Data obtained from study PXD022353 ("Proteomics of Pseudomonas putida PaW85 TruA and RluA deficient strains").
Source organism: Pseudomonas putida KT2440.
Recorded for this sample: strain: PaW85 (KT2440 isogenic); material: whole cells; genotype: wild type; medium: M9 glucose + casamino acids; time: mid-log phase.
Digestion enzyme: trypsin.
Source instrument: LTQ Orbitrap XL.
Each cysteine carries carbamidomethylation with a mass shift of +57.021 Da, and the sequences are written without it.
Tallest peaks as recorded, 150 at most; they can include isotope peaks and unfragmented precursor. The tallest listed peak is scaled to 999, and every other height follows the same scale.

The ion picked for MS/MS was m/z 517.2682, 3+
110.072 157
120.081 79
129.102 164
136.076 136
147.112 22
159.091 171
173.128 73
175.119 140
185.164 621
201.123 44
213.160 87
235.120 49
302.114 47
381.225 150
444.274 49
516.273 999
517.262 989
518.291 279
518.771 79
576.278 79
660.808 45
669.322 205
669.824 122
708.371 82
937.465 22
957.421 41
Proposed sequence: LVWDVGHQAYPHK [0.90]
Elemental formula: C73H104N20O18; Precursor error: -0.6 ppm; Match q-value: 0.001; Protein: 1-deoxy-D-xylulose-5-phosphate synthase (dxs, Q88QG7); Protein positions: 81-93; Residues whose order the peaks leave open: L1-V2, D4-V5, G6-Y10, P11-H12
Peak annotations:
| m/z | ion |
|---|---|
| 110.072 | immonium H |
| 129.102 | y1-H2O |
| 136.076 | immonium Y |
| 147.112 | y1 |
| 159.091 | immonium W |
| 185.164 | a2 |
| 213.160 | b2 |
| 235.120 | internal PH |
| 302.114 | internal WD |
| 381.225 | y3 |
| 576.278 | y10²⁺ |
| 660.808 | y11-NH3²⁺ |
| 669.322 | y11²⁺ |
| 669.824 | y11²⁺ 13C |
| 937.465 | y8 |